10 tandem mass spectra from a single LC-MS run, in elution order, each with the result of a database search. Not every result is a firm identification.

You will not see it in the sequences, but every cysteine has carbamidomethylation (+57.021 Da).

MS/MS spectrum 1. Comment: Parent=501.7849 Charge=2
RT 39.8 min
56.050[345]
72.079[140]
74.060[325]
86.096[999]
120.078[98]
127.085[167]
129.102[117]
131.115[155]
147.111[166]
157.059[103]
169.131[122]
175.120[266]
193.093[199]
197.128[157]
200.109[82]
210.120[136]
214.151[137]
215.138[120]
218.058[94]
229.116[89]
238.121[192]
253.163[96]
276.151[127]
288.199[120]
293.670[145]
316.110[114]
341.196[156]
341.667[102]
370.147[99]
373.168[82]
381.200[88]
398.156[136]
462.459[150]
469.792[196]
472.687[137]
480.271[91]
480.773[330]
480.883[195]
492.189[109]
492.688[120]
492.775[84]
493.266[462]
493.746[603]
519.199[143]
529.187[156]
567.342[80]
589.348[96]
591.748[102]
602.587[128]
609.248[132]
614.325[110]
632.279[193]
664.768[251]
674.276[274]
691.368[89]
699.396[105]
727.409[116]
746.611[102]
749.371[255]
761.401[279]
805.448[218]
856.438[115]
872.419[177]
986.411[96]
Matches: unknown

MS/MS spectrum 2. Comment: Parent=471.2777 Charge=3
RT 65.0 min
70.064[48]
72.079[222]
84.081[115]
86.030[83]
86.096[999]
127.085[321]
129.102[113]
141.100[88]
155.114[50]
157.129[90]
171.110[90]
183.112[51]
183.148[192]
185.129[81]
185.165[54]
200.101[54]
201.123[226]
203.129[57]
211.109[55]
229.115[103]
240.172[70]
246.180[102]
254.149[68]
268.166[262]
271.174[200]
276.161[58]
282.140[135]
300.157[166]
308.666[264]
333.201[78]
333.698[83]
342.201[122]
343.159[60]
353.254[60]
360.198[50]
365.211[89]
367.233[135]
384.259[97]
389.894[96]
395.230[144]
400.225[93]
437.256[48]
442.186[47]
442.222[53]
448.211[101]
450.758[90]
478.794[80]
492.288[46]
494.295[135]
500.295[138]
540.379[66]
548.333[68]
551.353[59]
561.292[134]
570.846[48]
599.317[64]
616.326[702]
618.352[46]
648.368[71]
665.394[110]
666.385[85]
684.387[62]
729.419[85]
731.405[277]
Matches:
1) EVAIVK(+43.01)LPSGEVK | 90%
Matched intensity: 58% | Protein match: Large ribosomal subunit protein uL2 (rpl2P, I3R7Q6) | Residues: 134-146 | Taxon: Haloferax mediterranei
Labelled peaks: 246.180 [y2 +VK] | 616.326 [y6] | 308.666 [y6^2] | 729.419 [y7 +L] | 365.211 [y7^2] | 450.758 [y8^2 +K(+43.01)] | 500.295 [y9^2 +V] | 229.115 [b2 +EV] | 300.157 [b3 +A] | 129.102 [y1-18] | 548.333 [y10-17^2] | 211.109 [b2-18] | 282.140 [b3-18] | 395.230 [b4-18] | 494.295 [b5-18] | 665.394 [b6-18] | 666.385 [b6-17] | 333.201 [b6-18^2] | 333.698 [b6-17^2] | 201.123 [a2] | 185.129 [AI internal] | 271.174 [VK(+43.01) internal] | 384.259 [IVK(+43.01) internal] | 70.064 [immonium P] | 72.079 [immonium V] | 84.081 [immonium K-17] | 86.096 [immonium L/I]

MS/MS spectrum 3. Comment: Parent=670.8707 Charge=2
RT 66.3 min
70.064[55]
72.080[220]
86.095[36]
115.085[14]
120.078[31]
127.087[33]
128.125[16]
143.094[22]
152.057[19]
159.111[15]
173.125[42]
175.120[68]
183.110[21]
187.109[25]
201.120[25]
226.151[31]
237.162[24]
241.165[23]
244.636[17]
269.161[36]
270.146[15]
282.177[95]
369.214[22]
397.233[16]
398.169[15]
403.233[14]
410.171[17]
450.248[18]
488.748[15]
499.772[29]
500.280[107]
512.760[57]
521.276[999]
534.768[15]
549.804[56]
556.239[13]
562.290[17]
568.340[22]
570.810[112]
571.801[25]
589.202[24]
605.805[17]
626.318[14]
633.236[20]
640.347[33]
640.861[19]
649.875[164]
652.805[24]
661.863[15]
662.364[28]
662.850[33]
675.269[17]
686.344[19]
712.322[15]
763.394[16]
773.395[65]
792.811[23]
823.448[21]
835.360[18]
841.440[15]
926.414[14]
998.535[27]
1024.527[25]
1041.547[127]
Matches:
1) LSVPK(+43.01)SWPVER | 90%
Matched intensity: 71% | Protein match: Small ribosomal subunit protein eS4 (rps4E, I3R7P7) | Residues: 8-18 | Taxon: Haloferax mediterranei
Labelled peaks: 175.120 [y1 +R] | 403.233 [y3 +VE] | 500.280 [y4 +P] | 773.395 [y6 +SW] | 1041.547 [y8 +PK(+43.01)] | 521.276 [y8^2] | 570.810 [y9^2 +V] | 201.120 [b2 +LS] | 568.340 [b5 +VPK(+43.01)] | 841.440 [b7 +SW] | 1024.527 [y8-17] | 512.760 [y8-17^2] | 562.290 [y9-17^2] | 605.805 [y10-17^2] | 183.110 [b2-18] | 282.177 [b3-18] | 823.448 [b7-18] | 173.125 [a2] | 661.863 [prec-18^2] | 662.364 [prec-17^2] | 159.111 [SV-28 internal] | 187.109 [SV internal] | 241.165 [PK(+43.01)-28 internal] | 269.161 [PK(+43.01) internal] | 70.064 [immonium P] | 72.080 [immonium V] | 86.095 [immonium L/I]

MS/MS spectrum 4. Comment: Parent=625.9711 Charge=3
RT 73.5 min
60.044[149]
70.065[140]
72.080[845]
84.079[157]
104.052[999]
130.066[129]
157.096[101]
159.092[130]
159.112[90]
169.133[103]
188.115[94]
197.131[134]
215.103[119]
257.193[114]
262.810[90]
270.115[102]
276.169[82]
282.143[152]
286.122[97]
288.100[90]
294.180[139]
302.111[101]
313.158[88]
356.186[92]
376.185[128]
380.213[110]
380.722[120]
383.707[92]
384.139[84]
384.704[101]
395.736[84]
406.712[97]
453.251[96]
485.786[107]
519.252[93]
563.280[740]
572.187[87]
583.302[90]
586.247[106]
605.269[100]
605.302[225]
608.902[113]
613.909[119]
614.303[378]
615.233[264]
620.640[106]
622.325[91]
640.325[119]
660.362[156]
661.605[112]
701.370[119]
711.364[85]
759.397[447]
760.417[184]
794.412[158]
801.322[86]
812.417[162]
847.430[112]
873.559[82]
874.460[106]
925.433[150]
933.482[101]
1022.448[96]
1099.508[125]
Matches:
1) PPGSTTVATMSSPVPGDFK | 85%
Matched intensity: 46% | Protein match: Copper-containing nitrite reductase (aniA, I3R6L2) | Residues: 307-325 | Taxon: Haloferax mediterranei
Labelled peaks: 294.180 [y2 +FK] | 563.280 [y5 +PGD] | 282.143 [y5^2] | 759.397 [y7 +PV] | 640.325 [b7] | 711.364 [b8 +A] | 812.417 [b9 +T] | 276.169 [y2-18] | 622.325 [b7-18] | 794.412 [b9-18] | 925.433 [b10-18] | 1099.508 [b12-18] | 60.044 [immonium S] | 70.065 [immonium P] | 72.080 [immonium V] | 84.079 [immonium K-17] | 104.052 [immonium M]

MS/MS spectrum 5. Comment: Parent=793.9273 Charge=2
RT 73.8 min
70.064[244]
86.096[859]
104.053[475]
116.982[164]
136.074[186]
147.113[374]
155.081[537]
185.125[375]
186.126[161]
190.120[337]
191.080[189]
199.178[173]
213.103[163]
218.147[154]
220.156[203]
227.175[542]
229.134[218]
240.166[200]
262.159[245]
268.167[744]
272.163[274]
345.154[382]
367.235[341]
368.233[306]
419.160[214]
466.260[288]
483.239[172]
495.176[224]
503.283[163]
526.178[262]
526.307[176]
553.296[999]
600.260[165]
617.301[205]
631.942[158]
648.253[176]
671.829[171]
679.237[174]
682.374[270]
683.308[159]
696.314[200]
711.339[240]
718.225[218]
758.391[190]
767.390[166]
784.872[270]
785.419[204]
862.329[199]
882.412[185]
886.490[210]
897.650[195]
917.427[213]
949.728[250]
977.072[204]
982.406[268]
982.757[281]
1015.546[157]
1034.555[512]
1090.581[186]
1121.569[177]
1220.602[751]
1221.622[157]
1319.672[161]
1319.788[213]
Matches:
1) PGIVGEPAETAVGYVK | 65%
Labelled peaks: 147.113 [y1 +K] | 466.260 [y4 +GYV] | 1034.555 [y10] | 1220.602 [y12 +GE] | 1319.672 [y13 +V] | 155.081 [b2 +PG] | 268.167 [b3 +I] | 367.235 [b4 +V] | 553.296 [b6 +GE] | 1121.569 [b12] | 240.166 [a3] | 785.419 [prec-17^2] | 70.064 [immonium P] | 86.096 [immonium L/I] | 136.074 [immonium Y]

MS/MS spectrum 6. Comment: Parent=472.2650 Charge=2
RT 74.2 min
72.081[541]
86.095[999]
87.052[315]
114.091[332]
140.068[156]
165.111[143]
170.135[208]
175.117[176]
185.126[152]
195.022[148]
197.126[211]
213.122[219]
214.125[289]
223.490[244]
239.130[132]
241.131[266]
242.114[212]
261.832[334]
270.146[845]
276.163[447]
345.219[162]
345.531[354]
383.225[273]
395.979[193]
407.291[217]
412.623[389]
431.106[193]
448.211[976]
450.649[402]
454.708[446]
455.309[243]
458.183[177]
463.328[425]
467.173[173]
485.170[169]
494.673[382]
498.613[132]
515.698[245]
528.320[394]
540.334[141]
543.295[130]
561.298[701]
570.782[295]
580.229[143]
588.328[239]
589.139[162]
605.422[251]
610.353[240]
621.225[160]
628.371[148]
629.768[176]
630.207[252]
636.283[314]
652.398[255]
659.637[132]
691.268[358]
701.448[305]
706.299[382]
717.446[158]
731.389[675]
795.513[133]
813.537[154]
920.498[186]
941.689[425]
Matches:
1) (+27.99)-ALGLLGDTR | 80%
Labelled peaks: 175.117 [y1 +R] | 276.163 [y2 +T] | 448.211 [y4 +GD] | 561.298 [y5 +L] | 731.389 [y7 +GL] | 213.122 [b2 +(+27.99)-AL] | 270.146 [b3 +G] | 383.225 [b4 +L] | 543.295 [y5-18] | 185.126 [a2] | 86.095 [immonium L/I]

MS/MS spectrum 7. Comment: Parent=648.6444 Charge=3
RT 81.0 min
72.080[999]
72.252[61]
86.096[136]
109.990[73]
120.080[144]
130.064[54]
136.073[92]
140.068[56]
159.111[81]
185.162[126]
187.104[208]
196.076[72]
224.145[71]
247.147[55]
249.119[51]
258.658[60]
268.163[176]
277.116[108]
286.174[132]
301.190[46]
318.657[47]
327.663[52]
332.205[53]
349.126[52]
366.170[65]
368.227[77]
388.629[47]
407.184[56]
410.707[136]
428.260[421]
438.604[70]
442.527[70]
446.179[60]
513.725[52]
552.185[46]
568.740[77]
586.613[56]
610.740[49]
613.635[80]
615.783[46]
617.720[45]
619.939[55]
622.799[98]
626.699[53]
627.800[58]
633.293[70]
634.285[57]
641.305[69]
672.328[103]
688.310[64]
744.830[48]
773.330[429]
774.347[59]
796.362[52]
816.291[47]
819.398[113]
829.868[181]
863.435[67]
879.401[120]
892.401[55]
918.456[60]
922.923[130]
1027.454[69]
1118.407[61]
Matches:
1) VSVLGDGSSMAVFEDPGVR with a sodium ion in place of a proton (+21.982 Da); the site is not settled | 90%
Labelled peaks: 428.260 [y4] | 672.328 [y6 +ED] | 819.398 [y7 +F] | 918.456 [y8 +V] | 744.830 [y14^2] | 773.330 [y15^2 +G] | 829.868 [y16^2 +L] | 879.401 [y17^2 +V] | 922.923 [y18^2 +S] | 187.104 [b2 +VS] | 286.174 [b3 +V] | 327.663 [y6-18^2] | 268.163 [b3-18] | 159.111 [a2] | 277.116 [FE internal] | 72.080 [immonium V] | 86.096 [immonium L/I] | 120.080 [immonium F]

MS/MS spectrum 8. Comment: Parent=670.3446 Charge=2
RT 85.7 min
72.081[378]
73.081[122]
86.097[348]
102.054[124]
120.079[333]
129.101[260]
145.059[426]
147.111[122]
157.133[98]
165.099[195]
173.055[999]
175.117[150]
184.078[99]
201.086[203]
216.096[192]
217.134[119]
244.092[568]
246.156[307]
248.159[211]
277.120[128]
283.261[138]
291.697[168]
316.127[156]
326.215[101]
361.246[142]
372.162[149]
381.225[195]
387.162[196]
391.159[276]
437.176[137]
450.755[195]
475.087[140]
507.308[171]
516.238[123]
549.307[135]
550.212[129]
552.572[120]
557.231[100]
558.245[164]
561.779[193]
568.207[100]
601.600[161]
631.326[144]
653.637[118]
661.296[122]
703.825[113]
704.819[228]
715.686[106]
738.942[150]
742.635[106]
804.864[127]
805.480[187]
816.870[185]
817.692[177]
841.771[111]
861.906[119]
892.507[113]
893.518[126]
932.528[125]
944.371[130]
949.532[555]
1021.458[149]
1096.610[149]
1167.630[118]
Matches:
1) (+43.01)-EAFGSSPFILTK | 90%
Matched intensity: 43% | Protein match: NADH dehydrogenase (nuoB, I3R385) | Residues: 37-48 | Taxon: Haloferax mediterranei
Labelled peaks: 147.111 [y1 +K] | 248.159 [y2 +T] | 361.246 [y3 +L] | 805.480 [y7] | 892.507 [y8 +S] | 949.532 [y9 +G] | 1096.610 [y10 +F] | 1167.630 [y11 +A] | 173.055 [b1 +(+43.01)-E] | 244.092 [b2 +A] | 391.159 [b3 +F] | 129.101 [y1-18] | 145.059 [a1] | 216.096 [a2] | 86.097 [immonium L/I] | 102.054 [immonium E] | 120.079 [immonium F] | 893.518 [y8 isotope]

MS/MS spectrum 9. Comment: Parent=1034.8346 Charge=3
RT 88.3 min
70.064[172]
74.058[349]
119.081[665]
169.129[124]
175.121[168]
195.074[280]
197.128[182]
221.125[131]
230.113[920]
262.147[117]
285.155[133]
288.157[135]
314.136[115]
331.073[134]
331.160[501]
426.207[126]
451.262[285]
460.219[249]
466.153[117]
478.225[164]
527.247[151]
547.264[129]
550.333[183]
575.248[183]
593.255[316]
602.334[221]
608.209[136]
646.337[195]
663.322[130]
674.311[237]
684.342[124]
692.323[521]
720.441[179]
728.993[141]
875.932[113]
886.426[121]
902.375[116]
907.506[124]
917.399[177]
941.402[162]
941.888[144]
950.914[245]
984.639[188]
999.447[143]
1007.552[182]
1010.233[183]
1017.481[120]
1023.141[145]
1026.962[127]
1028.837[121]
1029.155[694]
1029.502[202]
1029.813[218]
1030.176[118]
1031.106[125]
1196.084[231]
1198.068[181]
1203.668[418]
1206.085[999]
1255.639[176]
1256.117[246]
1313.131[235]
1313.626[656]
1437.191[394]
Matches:
1) TQTFDVPTQEAITEDNSPVTADAVVYIR with a sodium ion in place of a proton (+21.982 Da); the site is not settled | 40%
Labelled peaks: 175.121 [y1 +R] | 451.262 [y3 +YI] | 550.333 [y4 +V] | 720.441 [y6 +AV] | 1007.552 [y9 +TAD] | 1203.668 [y11 +PV] | 602.334 [y11^2] | 886.426 [y16^2] | 1206.085 [y22^2] | 1313.131 [y24^2 +DV] | 1437.191 [y26^2 +TF] | 230.113 [b2 +TQ] | 331.160 [b3 +T] | 478.225 [b4 +F] | 593.255 [b5 +D] | 692.323 [b6 +V] | 314.136 [b3-17] | 460.219 [b4-18] | 575.248 [b5-18] | 674.311 [b6-18] | 1313.626 [b12-18] | 1028.837 [prec-18^3] | 1029.155 [prec-17^3] | 197.128 [VP internal] | 527.247 [PTQEA internal] | 70.064 [immonium P]

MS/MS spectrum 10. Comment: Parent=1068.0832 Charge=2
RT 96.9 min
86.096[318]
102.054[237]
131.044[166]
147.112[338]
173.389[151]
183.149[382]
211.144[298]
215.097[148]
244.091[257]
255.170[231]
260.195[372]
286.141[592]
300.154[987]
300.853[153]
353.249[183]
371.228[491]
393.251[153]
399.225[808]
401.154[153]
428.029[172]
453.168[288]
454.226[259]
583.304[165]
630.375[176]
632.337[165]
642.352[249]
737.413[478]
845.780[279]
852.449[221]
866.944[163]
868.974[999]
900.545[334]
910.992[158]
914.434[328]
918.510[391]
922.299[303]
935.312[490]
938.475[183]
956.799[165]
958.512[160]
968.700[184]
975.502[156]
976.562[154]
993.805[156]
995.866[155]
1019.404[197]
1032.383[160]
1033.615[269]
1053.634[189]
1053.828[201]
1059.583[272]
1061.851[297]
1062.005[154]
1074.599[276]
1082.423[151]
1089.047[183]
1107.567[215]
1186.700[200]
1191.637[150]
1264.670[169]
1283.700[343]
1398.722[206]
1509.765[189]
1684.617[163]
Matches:
1) IGEVPLQDPLGADISGEALLK | 80%
Labelled peaks: 147.112 [y1 +K] | 260.195 [y2 +L] | 630.375 [y6] | 1283.700 [y13] | 642.352 [y13^2] | 1398.722 [y14 +D] | 868.974 [y17^2 +PLQ] | 918.510 [y18^2 +V] | 300.154 [b3 +IGE] | 399.225 [b4 +V] | 737.413 [b7 +PLQ] | 852.449 [b8 +D] | 1509.765 [y15-17] | 371.228 [a4] | 1059.583 [prec-17^2] | 244.091 [GAD internal] | 454.226 [PLQD internal] | 86.096 [immonium L/I] | 102.054 [immonium E]

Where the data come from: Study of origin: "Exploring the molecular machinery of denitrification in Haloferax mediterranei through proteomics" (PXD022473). Origin (species): Haloferax mediterranei ATCC 33500. The study characterises the membrane proteome of the haloarchaeon Haloferax mediterranei grown anaerobically with nitrate (denitrifying conditions). Membranes were solubilised with Triton X-100 into micelles, which were enriched for denitrification enzymes by two anion-exchange chromatography steps, and the crude extract and eluates were analysed by LC-MS/MS. The sample: strain: R-4 (ATCC 33500); material: membrane fraction (detergent micelles); genotype: wild type; treatment: anaerobic with 50 mM nitrate (denitrifying); time: 6 days anaerobic incubation; medium: 20% salt water with 0.5% yeast extract; extract: Triton X-100 solubilised membrane proteins; method: reversed-phase peptide LC, positive ESI QTOF, Auto MS/MS. The protease used was trypsin. Acquired with CID fragmentation.